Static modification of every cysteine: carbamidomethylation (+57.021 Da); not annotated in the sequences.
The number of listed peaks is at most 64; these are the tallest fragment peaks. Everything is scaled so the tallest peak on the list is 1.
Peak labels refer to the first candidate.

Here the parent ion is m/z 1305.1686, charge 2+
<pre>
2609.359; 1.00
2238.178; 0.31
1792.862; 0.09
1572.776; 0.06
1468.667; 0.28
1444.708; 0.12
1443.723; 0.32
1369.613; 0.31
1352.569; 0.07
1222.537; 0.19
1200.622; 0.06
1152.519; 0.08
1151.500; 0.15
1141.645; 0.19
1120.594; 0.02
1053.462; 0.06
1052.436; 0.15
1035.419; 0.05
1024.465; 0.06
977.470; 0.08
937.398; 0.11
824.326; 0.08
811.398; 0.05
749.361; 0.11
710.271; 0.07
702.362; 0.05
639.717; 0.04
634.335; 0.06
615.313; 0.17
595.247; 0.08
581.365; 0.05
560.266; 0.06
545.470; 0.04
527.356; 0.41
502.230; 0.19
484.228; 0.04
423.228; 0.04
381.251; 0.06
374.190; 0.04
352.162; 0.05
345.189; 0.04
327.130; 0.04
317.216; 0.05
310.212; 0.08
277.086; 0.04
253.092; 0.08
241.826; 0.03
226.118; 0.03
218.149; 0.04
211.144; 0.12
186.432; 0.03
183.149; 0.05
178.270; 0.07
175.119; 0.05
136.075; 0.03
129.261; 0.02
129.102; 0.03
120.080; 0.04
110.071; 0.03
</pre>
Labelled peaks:
m/z 110.071: imm(H)
m/z 120.080: imm(F)
m/z 129.102: y1-H2O
m/z 218.149: y2
m/z 226.118: internal PGA
m/z 253.092: b2
m/z 310.212: internal PLV
m/z 317.216: y3
m/z 352.162: b3
m/z 381.251: internal PLVA
m/z 502.230: internal PGAFE
m/z 527.356: y5
m/z 595.247: b5
m/z 615.313: internal PGAFEI
m/z 710.271: b6
m/z 824.326: b7
m/z 937.398: b8
m/z 1035.419: b9-NH3
m/z 1052.436: b9
m/z 1120.594: y21-H2O++
m/z 1141.645: y11
m/z 1151.500: b10
m/z 1222.537: b11
m/z 1352.569: b12-NH3
m/z 1369.613: b12
m/z 1468.667: b13
Peptide candidates:
1. HDVNEDNIDVAFVPGAFEIPLVAK, 99%
PTMs: none
Formula: C119H181N29O37
Calculated monoisotopic mass: 2608.3173 Da
Precursor mass error: +2.0 ppm
Matched intensity: 48%
Cleavages seen: 14 of 23
Organism: Staphylococcus aureus
Precursor neutral mass: 2608.323 Da

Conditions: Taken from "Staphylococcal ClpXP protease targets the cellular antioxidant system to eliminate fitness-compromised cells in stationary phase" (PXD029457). This one is from Staphylococcus aureus. 100 µg protein reduced (DTT), alkylated (iodoacetamide), trypsin digested, C18 cleaned; 500 ng on 50 cm PepMap C18 nanoLC, 155 min gradient; Orbitrap Fusion Lumos DDA, HCD, MS1 120k, MS2 30k. Digestion of the proteins employed trypsin. Acquisition instrument: Orbitrap Fusion Lumos.